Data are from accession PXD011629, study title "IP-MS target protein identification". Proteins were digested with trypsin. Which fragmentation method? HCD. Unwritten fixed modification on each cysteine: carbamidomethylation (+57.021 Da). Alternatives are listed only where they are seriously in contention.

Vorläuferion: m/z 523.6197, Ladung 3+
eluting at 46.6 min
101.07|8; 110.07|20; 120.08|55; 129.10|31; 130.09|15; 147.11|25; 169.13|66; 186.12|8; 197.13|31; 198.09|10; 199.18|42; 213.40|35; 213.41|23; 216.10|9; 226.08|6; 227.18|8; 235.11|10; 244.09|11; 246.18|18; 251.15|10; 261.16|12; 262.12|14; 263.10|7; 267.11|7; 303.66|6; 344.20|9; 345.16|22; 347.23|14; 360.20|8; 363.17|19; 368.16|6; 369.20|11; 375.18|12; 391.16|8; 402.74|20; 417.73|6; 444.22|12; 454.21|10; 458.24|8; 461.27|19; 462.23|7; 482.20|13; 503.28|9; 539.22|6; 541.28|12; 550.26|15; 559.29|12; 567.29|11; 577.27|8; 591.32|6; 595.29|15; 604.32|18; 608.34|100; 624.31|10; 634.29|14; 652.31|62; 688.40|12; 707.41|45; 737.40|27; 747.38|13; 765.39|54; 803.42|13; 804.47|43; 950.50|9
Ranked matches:
1. GGQ[Deamidated]THLGLPVFNTVK (strong, 90%)
PTMs: deamidation on Q3 | Monoisotopic mass: 1567.8358 Da | Mass error: +0.9 ppm | Share of listed intensity explained: 73% | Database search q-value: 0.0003 | Protein: Succinate--CoA ligase [ADP/GDP-forming] subunit alpha, mitochondrial (SUCLG1, P53597) | Protein's organism: Homo sapiens | Precursor neutral mass: 1567.837 Da
Fragment matches:
147.11,y(1) +K
246.18,y(2) +V
347.23,y(3) +T
461.27,y(4) +N
608.34,y(5) +F
707.41,y(6) +V
804.47,y(7) +P
402.74,y(7)^2
244.09,b(3) +GGQ[Deamidated]
482.20,b(5) +TH
595.29,b(6) +L
652.31,b(7) +G
765.39,b(8) +L
129.10,y(1)-H2O
130.09,y(1)-NH3
591.32,y(5)-NH3
226.08,b(3)-H2O
577.27,b(6)-H2O
634.29,b(7)-H2O
747.38,b(8)-H2O
216.10,a(3)
454.21,a(5)
567.29,a(6)
624.31,a(7)
737.40,a(8)
169.13,internal PV-CO
197.13,internal PV
251.15,internal HL
262.12,internal FN
344.20,internal PVF
345.16,internal FNT-H2O
363.17,internal FNT
368.16,internal Q[Deamidated]TH
458.24,internal PVFN
462.23,internal VFNT
559.29,internal PVFNT
110.07,imm H
120.08,imm F